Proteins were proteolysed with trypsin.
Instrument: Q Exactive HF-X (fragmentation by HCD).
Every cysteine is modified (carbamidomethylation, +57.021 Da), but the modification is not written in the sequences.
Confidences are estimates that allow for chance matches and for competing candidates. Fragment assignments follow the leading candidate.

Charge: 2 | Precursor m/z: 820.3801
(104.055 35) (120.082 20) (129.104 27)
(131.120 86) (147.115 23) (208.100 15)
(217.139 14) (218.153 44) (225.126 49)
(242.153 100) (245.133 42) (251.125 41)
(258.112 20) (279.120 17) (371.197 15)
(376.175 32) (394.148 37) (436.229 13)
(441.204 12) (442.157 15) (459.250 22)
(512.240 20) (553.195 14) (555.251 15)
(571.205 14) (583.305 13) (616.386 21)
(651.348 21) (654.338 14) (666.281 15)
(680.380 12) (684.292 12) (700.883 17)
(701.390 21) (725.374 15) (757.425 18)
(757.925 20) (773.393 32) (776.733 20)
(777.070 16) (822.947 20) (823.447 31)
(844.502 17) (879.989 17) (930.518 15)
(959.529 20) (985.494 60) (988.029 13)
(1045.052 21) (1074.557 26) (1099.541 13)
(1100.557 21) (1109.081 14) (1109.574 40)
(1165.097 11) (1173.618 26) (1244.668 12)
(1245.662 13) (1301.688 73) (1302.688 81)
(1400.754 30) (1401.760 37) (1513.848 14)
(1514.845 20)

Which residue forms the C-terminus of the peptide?
Lysine, written K.

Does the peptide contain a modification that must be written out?
No, there is none to report.

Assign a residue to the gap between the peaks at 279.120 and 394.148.
gap=115.028; residue=aspartate (D); residue mass=115.027

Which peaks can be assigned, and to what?
* 147.115 = y1 +K
* 436.229 = y4 +GMT
* 654.338 = y6 +AF
* 725.374 = y7 +A
* 985.494 = y9 +PY
* 1099.541 = y10 +N
* 279.120 = b2 +MF
* 394.148 = b3 +D
* 129.104 = y1-H2O
* 251.125 = a2
* 104.055 = imm. M
* 120.082 = imm. F

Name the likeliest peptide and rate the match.
#1 MFDFNPYAAFGMTK 99%
Another precursor seems to contribute: IQENDTLMLVGAVDDLDRLEAK, 3+, precursor 820.10. Ions: y2 218.153, b2 242.153, b3 371.197, y5 616.386, y7 844.502, y8 959.529, y9 1074.557, y11 1244.668, y12 1301.688, y13 1400.754, y14 1513.848